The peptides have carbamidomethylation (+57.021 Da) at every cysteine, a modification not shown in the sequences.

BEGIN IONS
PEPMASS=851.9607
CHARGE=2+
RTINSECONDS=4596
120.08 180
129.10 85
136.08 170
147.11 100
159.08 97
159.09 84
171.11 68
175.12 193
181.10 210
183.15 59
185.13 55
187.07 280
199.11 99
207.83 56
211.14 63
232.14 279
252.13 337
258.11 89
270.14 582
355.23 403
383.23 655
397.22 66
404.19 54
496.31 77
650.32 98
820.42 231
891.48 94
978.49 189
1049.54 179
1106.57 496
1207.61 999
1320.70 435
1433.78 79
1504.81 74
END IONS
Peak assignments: {"175.12": "y1 +R", "650.32": "y6", "820.42": "y8 +GL", "978.49": "y10 +SA", "1049.54": "y11 +A", "1106.57": "y12 +G", "1207.61": "y13 +T", "1320.70": "y14 +I", "1433.78": "y15 +L", "1504.81": "y16 +A", "199.11": "b2 +PT", "270.14": "b3 +A", "383.23": "b4 +L", "496.31": "b5 +I", "181.10": "b2-H2O", "252.13": "b3-H2O", "171.11": "a2", "355.23": "a4", "159.08": "int. TG", "185.13": "int. AL", "258.11": "int. GAE", "120.08": "imm(F)"}
Possible peptides:
- PTALITGASAGLGAEFAR, probability 99%
Mods: none
Elemental formula: C75H123N21O24
Calculated monoisotopic mass: 1701.9050 Da
Error: +1.1 ppm
Share of listed intensity explained: 81%
Backbone bonds with an ion: 10 of 17
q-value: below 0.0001
Precursor neutral mass: 1701.907 Da

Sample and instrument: The sample was sourced from Microbacterium sp. Experimental condition: strain: HG3. Proteolysis was carried out with trypsin. For these measurements the instrument was Q Exactive HF.